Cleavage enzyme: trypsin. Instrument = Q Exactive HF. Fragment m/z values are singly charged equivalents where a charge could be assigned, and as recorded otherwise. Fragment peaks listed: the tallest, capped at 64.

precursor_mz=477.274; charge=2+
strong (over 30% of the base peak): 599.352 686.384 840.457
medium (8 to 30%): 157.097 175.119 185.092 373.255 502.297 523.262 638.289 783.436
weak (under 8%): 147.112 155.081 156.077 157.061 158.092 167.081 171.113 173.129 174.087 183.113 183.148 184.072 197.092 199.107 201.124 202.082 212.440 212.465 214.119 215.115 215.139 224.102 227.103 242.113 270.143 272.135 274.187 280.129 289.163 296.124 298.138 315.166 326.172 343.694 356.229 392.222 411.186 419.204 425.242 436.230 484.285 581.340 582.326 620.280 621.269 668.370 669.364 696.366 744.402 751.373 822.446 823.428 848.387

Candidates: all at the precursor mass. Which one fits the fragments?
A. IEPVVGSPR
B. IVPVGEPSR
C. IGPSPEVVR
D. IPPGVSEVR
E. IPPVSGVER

Answer C: IGPSPEVVR. Matching the b and y ions to the spectrum gives 2 for A, 2 for B, 11 for C, 3 for D and 2 for E.

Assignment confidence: 99%
Annotated peaks: 155.081 (internal-GP), 157.097 (internal-PS-28), 158.092 (y1-17), 167.081 (internal-PS-18), 171.113 (b2), 175.119 (y1), 185.092 (internal-PS), 199.107 (internal-PE-28), 224.102 (internal-GPS-18), 227.103 (internal-PE), 242.113 (internal-GPS), 274.187 (y2), 326.172 (internal-PEV), 343.694 (y6^2), 356.229 (y3-17), 373.255 (y3), 392.222 (y7^2), 411.186 (internal-PSPE), 425.242 (internal-PEVV), 484.285 (y4-18), 502.297 (y4), 581.340 (y5-18), 582.326 (y5-17), 599.352 (y5), 668.370 (y6-18), 686.384 (y6), 783.436 (y7), 822.446 (y8-18), 823.428 (y8-17), 840.457 (y8)